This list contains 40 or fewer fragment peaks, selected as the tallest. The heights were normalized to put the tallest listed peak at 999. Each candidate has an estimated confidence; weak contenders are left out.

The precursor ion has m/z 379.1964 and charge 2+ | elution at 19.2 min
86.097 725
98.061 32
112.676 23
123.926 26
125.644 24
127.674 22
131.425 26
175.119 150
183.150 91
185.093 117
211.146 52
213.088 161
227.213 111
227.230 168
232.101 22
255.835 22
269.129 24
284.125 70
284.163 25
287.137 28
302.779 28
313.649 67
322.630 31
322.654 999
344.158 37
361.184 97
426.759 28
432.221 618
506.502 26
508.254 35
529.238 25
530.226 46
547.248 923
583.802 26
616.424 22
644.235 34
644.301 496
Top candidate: LPDAGER
Match confidence: confident, 99%
Mods: none | Elemental formula: C31H52N10O12 | Theoretical neutral mass: 756.3766 Da | Error: +2.1 ppm | Share of listed intensity explained: 86% | Backbone bonds with an ion: 5 of 6 | Source protein: Basigin (bsg, A0A0R4ICR8) | Location: 265-271 | Residues the ladder does not order: G5-E6
Ions assigned: {"imm. L/I": 86.097, "y1": 175.119, "a2": 183.150, "int. PD-CO": 185.093, "b2": 211.146, "int. PD": 213.088, "int. PDA": 284.125, "y2-NH3": 287.137, "y6-H2O++": 313.649, "y6++": 322.654, "y3-NH3": 344.158, "y3": 361.184, "y4": 432.221, "y5-H2O": 529.238, "y5-NH3": 530.226, "y5": 547.248, "y6": 644.301}

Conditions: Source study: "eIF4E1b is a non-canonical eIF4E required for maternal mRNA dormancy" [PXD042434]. The origin of the sample is Danio rerio. Proteolysis: trypsin. Fragmented by HCD.